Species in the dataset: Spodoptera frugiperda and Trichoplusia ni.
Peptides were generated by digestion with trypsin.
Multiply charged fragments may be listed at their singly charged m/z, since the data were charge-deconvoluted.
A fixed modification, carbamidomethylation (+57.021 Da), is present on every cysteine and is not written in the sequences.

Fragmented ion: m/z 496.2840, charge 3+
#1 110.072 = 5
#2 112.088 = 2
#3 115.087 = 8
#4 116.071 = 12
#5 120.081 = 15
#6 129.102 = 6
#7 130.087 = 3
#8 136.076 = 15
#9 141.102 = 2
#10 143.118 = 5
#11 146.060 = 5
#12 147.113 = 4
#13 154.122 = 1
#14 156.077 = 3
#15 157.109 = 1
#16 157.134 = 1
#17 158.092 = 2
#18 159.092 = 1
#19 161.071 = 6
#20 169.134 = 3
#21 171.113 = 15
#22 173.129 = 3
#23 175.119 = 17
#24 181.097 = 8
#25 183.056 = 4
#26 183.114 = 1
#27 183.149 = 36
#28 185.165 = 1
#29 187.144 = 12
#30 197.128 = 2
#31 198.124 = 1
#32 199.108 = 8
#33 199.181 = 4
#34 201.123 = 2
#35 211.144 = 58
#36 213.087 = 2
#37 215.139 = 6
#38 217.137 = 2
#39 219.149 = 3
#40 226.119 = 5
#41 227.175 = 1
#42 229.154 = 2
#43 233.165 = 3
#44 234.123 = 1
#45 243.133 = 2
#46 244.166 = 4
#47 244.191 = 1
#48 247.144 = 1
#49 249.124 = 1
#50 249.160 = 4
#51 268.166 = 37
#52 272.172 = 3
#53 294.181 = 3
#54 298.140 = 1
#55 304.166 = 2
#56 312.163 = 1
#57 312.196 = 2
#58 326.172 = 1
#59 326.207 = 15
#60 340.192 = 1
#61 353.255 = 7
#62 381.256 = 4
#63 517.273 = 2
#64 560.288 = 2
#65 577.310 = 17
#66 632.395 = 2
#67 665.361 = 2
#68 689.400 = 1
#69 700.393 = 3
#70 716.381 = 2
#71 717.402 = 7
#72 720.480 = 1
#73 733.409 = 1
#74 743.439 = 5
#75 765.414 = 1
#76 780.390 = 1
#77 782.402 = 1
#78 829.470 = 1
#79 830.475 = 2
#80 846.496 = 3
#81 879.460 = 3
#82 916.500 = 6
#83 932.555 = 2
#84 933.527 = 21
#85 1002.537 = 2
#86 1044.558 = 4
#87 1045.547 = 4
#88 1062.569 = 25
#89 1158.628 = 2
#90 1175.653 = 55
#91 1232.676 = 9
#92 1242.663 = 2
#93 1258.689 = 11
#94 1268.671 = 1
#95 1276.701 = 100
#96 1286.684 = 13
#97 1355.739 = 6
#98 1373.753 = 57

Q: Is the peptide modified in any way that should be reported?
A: No modifications to list.

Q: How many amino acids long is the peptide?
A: Residue count: 13.

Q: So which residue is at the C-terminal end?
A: Arginine, written R.

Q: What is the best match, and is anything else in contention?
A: LPTLESLRPGFTR - firm

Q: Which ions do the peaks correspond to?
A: 175.119 y1 | 577.310 y5 | 733.409 y6 | 846.496 y7 | 933.527 y8 | 1062.569 y9 | 1175.653 y10 | 1276.701 y11 | 1373.753 y12 | 211.144 b2 | 157.109 y1-H2O | 158.092 y1-NH3 | 560.288 y5-NH3 | 716.381 y6-NH3 | 829.470 y7-NH3 | 916.500 y8-NH3 | 1044.558 y9-H2O | 1045.547 y9-NH3 | 1158.628 y10-NH3 | 1258.689 y11-H2O | 1355.739 y12-H2O | 294.181 b3-H2O | 183.149 a2 | 171.113 internal PT-CO | 173.129 internal SL-CO | 181.097 internal PT-H2O | 183.114 internal SL-H2O | 187.144 internal TL-CO | 197.128 internal TL-H2O | 199.108 internal PT | 201.123 internal SL | 215.139 internal TL | 243.133 internal LE | 249.124 internal FT | 112.088 imm(R-NH3) | 120.081 imm(F)

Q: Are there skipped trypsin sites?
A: Missed sites: 0.

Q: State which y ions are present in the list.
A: y1, y5, y6, y7, y8, y9, y10, y11 and y12.